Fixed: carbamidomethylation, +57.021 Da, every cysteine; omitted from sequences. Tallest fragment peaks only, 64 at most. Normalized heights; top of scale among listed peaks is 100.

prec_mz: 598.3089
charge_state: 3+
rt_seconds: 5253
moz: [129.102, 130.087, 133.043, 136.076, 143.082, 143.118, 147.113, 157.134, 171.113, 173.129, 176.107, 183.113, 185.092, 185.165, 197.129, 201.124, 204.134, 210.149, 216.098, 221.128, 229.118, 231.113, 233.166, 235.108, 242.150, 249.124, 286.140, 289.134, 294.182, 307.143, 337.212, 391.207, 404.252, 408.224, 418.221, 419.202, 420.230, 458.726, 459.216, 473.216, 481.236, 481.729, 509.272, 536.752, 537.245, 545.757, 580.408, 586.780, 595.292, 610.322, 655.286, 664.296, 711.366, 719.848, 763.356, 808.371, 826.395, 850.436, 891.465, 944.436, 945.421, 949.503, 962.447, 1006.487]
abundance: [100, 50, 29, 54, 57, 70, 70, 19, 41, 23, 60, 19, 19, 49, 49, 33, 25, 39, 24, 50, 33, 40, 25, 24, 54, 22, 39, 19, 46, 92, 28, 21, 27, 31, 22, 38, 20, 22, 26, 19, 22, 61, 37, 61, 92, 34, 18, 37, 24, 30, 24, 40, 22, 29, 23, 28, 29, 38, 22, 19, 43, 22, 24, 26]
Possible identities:
* AAVLGLDFDKVDEICK - 99%
Mods: only the fixed ones
Molecular formula: C79H129N19O26S
Monoisotopic mass: 1791.9077 Da
Precursor mass error: -1.6 ppm
Share of listed intensity explained: 28%
Bond coverage: 9 of 15
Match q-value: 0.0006
Peptide ends: one end was not made by the enzyme
Peak annotations: 129.102 y1-18, 307.143 y2, 147.113 y1, 143.082 b2, 242.150 b3, 130.087 y1-17, 664.296 y5, 286.140 int. GLD, 133.043 Imm-C(cam), 719.848 y12(2+), 1006.487 y8, 891.465 y7, 420.230 y3, 289.134 y2-18

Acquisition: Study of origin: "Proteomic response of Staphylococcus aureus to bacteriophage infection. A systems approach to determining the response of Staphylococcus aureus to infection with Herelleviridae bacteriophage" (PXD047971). This sample is of Staphylococcus aureus origin. Sample details: strain: SA191REV (sequence type 239); material: cells; medium: LB. For digestion, trypsin was used. The data come from Q Exactive HF.